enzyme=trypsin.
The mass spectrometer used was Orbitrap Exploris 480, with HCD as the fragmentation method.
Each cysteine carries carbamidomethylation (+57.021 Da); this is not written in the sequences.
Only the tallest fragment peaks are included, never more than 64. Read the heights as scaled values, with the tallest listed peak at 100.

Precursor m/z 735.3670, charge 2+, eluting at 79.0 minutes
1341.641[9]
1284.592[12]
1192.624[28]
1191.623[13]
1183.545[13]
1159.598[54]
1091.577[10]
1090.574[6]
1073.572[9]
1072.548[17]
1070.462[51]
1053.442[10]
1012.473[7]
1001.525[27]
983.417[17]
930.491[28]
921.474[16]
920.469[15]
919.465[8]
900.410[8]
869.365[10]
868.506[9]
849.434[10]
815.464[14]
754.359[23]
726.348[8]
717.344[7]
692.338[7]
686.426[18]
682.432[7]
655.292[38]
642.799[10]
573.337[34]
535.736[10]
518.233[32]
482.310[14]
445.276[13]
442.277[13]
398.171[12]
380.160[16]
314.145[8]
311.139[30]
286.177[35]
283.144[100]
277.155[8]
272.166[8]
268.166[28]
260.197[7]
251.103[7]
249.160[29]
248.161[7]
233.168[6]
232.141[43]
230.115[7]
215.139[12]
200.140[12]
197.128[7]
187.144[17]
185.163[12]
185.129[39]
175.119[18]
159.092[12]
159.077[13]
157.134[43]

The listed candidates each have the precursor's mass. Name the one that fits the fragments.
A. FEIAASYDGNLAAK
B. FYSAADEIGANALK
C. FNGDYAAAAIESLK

B; FYSAADEIGANALK.

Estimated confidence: high, 99%
Assignments:
* 283.144 = a2
* 1159.598 = y12
* 573.337 = y6
* 311.139 = b2
* 930.491 = y9
* 1001.525 = y10
* 686.426 = y7
* 380.160 = b3-H2O
* 815.464 = y8
* 445.276 = y4
* 398.171 = b3
* 314.145 = int. GANA
* 230.115 = int. SAA
* 260.197 = y2